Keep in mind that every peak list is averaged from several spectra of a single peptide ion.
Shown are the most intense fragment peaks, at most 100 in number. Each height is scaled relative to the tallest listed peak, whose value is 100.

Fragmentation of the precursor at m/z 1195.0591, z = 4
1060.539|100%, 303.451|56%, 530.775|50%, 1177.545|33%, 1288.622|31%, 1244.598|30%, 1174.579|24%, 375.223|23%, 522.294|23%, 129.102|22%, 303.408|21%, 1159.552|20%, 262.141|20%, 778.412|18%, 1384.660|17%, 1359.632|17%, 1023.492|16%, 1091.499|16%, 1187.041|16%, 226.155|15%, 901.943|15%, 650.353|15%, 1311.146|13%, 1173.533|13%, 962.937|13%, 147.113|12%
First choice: PKPTETETTTGTPSGGFLLEPQHNVM[Oxidation]QM[Oxidation]GGDFANNPNAQQFIDK
P(correct): 90%
Mods: oxidation on M26 and oxidation on M28
Matched intensity: 61%
Residues the ladder does not order: P1-K2, P3-T12, P13-L18, L19-A33, P36-A38
Ions assigned:
  129.102 y(1)-H2O
  147.113 y(1)
  226.155 b(2)
  262.141 y(2)
  375.223 y(3)
  522.294 y(4)
  530.775 y(9)++
  650.353 y(5)
  778.412 y(6)
  901.943 b(18)++
  1060.539 y(9)
  1174.579 y(10)
  1244.598 b(12)
  1288.622 y(11)

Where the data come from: Source species: Escherichia coli. Frag. method: HCD.